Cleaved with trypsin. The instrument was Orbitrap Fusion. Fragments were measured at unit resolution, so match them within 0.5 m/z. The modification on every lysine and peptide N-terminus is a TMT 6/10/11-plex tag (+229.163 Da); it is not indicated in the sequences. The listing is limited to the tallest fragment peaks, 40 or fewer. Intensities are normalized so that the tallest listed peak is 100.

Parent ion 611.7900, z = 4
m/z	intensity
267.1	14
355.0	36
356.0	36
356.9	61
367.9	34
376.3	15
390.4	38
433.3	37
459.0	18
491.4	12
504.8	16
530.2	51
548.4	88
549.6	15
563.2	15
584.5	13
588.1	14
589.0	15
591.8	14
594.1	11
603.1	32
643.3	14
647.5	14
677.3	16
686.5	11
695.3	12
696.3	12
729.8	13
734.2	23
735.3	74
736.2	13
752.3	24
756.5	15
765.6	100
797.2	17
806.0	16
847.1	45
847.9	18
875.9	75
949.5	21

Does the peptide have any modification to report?
Yes, the peptide is modified: oxidation on M16.

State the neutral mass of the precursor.
Subtract 1.00728 from the m/z and multiply the result by 4: 2443.131 Da.

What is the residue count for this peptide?
Number of residues: 21.

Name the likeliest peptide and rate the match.
GDADFVDAIHTSAYGM(ox)GTSQR
P(correct): 0.99

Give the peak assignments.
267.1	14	unknown
355.0	36	unknown
356.0	36	unknown
356.9	61	unknown
367.9	34	unknown
376.3	15	unknown
390.4	38	y3
433.3	37	unknown
459.0	18	unknown
491.4	12	y4
504.8	16	unknown
530.2	51	unknown
548.4	88	y5
549.6	15	y5 M+1
563.2	15	unknown
584.5	13	unknown
588.1	14	y11^2+ or b4
589.0	15	unknown
591.8	14	unknown
594.1	11	unknown
603.1	32	unknown
643.3	14	unknown
647.5	14	y12-18^2+
677.3	16	y6-18 or b11-18^2+
686.5	11	b11^2+
695.3	12	y6
696.3	12	unknown
729.8	13	b12^2+
734.2	23	unknown
735.3	74	b5
736.2	13	b5 M+1
752.3	24	y7
756.5	15	b13-18^2+
765.6	100	b13^2+
797.2	17	unknown
806.0	16	y15^2+
847.1	45	b14^2+
847.9	18	unknown
875.9	75	b15^2+
949.5	21	b7

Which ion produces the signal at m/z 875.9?
Assignment for m/z 875.9: b15^2+, i.e. the first 15 residues (GDADFVDAIHTSAYG), charge 2+.

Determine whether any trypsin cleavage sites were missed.
Missed cleavages: none.

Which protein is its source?
Vitellogenin-2 (Yp2, P02844), residues 302 to 322 (not unique: other genes encoding it, 1).

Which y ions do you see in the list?
y3, y4, y5, y6, y7 and y15.